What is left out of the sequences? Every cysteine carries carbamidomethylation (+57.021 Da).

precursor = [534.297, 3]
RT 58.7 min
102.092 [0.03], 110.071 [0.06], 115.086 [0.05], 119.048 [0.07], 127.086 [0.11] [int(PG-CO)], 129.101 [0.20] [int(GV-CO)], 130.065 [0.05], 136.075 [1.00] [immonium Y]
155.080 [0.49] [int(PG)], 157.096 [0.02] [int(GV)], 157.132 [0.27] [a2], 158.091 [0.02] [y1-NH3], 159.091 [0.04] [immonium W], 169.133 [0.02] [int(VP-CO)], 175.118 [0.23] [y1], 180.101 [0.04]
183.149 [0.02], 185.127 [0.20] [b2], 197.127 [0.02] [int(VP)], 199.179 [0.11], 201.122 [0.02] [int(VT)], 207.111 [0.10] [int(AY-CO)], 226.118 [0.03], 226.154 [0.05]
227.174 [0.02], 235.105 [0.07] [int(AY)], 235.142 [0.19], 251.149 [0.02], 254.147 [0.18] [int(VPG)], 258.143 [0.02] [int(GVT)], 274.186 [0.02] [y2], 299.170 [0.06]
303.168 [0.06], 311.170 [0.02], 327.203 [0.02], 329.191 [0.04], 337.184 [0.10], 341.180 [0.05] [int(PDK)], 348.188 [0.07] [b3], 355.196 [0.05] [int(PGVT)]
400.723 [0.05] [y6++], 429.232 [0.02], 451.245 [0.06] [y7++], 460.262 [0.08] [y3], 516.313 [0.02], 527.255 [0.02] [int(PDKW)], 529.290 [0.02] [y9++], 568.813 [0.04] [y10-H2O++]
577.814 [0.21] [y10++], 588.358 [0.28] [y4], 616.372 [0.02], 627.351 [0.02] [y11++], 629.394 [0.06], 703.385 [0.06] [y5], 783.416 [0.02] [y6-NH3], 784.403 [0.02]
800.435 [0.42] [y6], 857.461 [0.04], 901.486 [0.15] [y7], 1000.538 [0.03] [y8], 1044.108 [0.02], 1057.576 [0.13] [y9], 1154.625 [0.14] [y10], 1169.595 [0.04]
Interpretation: LAYVPGVTPDKWVR, very high
Theoretical neutral mass: 1599.8773 Da
Explained intensity: 79%
Bond coverage: 12 of 13
Protein match: Regulatory protein (SCO1122, Q9EX04)
Residues: 12-25
Measured neutral mass: 1599.869 Da

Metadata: Origin (species): Streptomyces coelicolor A3(2). For digestion, trypsin was used. Acquisition details: instrument Q Exactive, fragmentation HCD.